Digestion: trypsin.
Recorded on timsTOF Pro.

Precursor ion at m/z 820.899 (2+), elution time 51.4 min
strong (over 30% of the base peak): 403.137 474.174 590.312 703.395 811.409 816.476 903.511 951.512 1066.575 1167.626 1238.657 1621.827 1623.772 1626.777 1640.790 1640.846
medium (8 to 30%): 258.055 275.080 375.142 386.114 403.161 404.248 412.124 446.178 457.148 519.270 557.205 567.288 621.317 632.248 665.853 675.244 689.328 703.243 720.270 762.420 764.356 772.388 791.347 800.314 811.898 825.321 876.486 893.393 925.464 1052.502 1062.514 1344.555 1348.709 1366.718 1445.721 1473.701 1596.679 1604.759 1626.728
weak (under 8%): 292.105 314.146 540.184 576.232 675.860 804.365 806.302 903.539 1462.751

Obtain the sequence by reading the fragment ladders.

The neutral mass is 1639.783 Da for the 2+ precursor at m/z 820.899.

y ladder, read from the C-terminal end, beginning with water plus a proton (19.018):
y? 404.248: +385.230 = a gap (residues unknown)
y? 519.270: +115.022 = D
y? 590.312: +71.042 = A
y? 703.395: +113.083 = L/I
y? 816.476: +113.081 = L/I
y? 903.511: +87.035 = S
y? 1066.575: +163.064 = Y
y? 1167.626: +101.051 = T
y? 1238.657: +71.031 = A
y? 1366.718: +128.061 = Q
Going from the last y ion to the whole peptide (MH+): 274.07 = a gap consistent with C(+57.02) + N

In the b series, reading runs from the N-terminus and begins at a proton (1.007):
b2 275.080: +274.073 = a gap consistent with C(+57.02) + N
b3 403.137: +128.057 = Q
b4 474.174: +71.037 = A
b? 825.321: +351.147 = a gap (residues unknown)

These steps get as far as <274.073>QATYSLLAD<385.230>, leaving the gaps open. Any L could be I.

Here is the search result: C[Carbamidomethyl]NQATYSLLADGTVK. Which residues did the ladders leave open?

274.073 = C[Carbamidomethyl]N (calculated 274.074)
385.230 = GTVK (calculated 385.233)
Calculated mass 1639.788 Da; observed 1639.783 Da.

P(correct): 0.99
Fragment ions:
y4: 404.25
y5: 519.27
y6: 590.31
y7: 703.40
y8: 816.48
y9: 903.51
y10: 1066.58
y11: 1167.63
y12: 1238.66
y13: 1366.72
b2: 275.08
b3: 403.14
b4: 474.17
b7: 825.32
y13-H2O: 1348.71
y14-H2O: 1462.75
b2-NH3: 258.06
b3-NH3: 386.11
b4-NH3: 457.15
b5-H2O: 557.21
b6-H2O: 720.27
a3: 375.14
a4: 446.18
precursor-H2O 2+: 811.90
precursor: 1640.79
internal NQA: 314.15